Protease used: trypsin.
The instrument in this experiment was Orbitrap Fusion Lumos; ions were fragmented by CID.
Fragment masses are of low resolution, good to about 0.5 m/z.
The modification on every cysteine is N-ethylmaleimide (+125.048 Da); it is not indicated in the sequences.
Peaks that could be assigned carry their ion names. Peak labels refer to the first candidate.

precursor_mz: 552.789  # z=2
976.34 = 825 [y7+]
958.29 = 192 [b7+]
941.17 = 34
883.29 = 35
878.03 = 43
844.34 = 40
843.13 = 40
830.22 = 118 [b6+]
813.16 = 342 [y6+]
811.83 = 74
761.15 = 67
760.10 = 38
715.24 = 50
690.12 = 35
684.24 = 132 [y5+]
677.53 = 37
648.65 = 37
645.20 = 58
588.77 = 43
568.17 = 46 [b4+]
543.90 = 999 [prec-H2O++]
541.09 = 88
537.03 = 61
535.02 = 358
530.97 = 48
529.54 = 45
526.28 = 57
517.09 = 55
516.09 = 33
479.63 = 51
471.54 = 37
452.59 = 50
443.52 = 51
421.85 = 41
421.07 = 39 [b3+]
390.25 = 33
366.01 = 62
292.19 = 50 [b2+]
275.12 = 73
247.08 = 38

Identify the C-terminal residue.
Lysine, i.e. K.

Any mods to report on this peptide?
The answer is no.

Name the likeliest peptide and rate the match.
KYEFYVQK
Conf.: 99%
Alternatives: -

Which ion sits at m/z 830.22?
Ion: b6+. m/z: 830.22. Corresponds to the first 6 residues (KYEFYV), charge 1+.